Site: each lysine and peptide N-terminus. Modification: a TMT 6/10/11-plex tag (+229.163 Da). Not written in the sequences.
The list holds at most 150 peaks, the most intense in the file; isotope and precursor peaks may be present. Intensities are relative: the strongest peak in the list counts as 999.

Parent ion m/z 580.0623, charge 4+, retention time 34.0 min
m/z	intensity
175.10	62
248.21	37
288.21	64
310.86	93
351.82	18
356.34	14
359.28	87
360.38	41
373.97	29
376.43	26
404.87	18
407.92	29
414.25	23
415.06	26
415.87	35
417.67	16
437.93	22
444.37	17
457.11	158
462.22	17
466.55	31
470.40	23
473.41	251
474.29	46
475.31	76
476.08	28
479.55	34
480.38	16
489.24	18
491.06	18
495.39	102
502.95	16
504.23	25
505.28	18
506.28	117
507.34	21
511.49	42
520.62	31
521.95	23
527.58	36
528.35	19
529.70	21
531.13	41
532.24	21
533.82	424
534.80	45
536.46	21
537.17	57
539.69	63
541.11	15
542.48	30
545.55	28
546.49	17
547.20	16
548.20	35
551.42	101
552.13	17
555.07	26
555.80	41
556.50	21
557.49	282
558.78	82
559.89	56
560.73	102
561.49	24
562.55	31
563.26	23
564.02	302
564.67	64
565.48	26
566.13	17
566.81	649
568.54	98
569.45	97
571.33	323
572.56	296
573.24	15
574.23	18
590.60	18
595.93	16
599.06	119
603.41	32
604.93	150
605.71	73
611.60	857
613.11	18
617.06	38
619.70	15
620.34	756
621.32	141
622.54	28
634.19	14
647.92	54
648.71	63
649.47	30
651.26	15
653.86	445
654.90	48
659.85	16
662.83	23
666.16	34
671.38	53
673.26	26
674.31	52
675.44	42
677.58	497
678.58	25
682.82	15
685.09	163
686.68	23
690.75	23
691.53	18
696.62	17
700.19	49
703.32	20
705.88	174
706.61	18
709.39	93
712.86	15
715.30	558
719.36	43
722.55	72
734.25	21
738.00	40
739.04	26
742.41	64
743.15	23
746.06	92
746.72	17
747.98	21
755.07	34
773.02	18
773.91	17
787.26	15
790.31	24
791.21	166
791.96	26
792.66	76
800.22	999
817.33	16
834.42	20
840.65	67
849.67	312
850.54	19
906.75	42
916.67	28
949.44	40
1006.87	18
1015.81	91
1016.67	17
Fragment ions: 175.10 -> y1, 288.21 -> y2, 359.28 -> y3, 506.28 -> y4, 620.34 -> y5, 310.86 -> y5(2+), 719.36 -> y6, 834.42 -> y7, 949.44 -> y8, 564.02 -> b7(2+), 685.09 -> b9(2+), 457.11 -> b9(3+), 495.39 -> b10(3+), 800.22 -> b11(2+), 533.82 -> b11(3+), 849.67 -> b12(2+), 566.81 -> b12(3+), 604.93 -> b13(3+), 653.86 -> b14(3+), 1015.81 -> b15(2+), 677.58 -> b15(3+), 715.30 -> b16(3+), 611.60 -> b8-H2O(2+), 791.21 -> b11-H2O(2+), 507.34 -> y4 iso1, 621.32 -> y5 iso1
Peptide: IHLRDYVIEDDVNM[Oxidation]AIR
P(correct): 99%
Other contenders: none
Modifications: oxidation on M14
Chemical formula: C98[13C]4H166N27[15N]O31S
Theoretical neutral mass: 2316.2099 Da
Precursor mass error: +4.4 ppm
Matched intensity: 58%
Bond coverage: 9 of 16
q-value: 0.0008
Species: Homo sapiens
Residues whose order the peaks leave open: I1-V7, I8-E9

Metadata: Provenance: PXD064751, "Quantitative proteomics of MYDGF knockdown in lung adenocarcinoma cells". Taxon: Homo sapiens. Cleavage enzyme: trypsin. Acquired on Orbitrap Fusion Lumos with CID. The fragment scans are low resolution (about ±0.5 m/z).